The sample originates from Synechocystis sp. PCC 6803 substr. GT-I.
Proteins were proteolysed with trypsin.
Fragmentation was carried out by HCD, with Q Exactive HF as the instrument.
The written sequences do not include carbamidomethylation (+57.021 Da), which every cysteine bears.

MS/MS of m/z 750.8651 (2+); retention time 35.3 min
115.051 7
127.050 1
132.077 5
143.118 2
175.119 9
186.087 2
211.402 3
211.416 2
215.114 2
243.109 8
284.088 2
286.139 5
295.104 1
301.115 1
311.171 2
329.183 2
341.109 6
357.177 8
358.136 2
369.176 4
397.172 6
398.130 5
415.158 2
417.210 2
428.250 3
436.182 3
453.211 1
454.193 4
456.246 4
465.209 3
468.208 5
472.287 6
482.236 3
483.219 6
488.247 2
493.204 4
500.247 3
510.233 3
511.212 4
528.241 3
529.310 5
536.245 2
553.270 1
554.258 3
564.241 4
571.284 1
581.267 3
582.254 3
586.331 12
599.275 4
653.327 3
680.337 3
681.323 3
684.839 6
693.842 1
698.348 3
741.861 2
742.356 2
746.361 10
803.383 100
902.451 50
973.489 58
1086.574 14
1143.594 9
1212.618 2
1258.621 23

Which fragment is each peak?
y1 175.119
y4 472.287
y5 529.310
y6 586.331
y7 746.361
y8 803.383
y9 902.451
y10 973.489
y11 1086.574
y12 1143.594
y13 1258.621
y14++ 693.842
b2 115.051
b3 243.109
b4 358.136
b5 415.158
b6 528.241
b7 599.275
b8 698.348
y14-H2O++ 684.839
b4-NH3 341.109
b5-NH3 398.130
b6-H2O 510.233
b6-NH3 511.212
b7-H2O 581.267
b7-NH3 582.254
b8-H2O 680.337
b8-NH3 681.323
a3 215.114
a6 500.247
a7 571.284
precursor-H2O++ 741.861
precursor-NH3++ 742.356
int(GQ) 186.087
int(N(deam)GL) 286.139
int(GQN(deam)) 301.115
int(N(deam)GLA) 357.177

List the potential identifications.
  GGQN(deam)GLAVGCGGPSLR (prob. 0.99)

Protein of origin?
Metalloprotease slr0863 (slr0863, P73754), residues 437 to 452.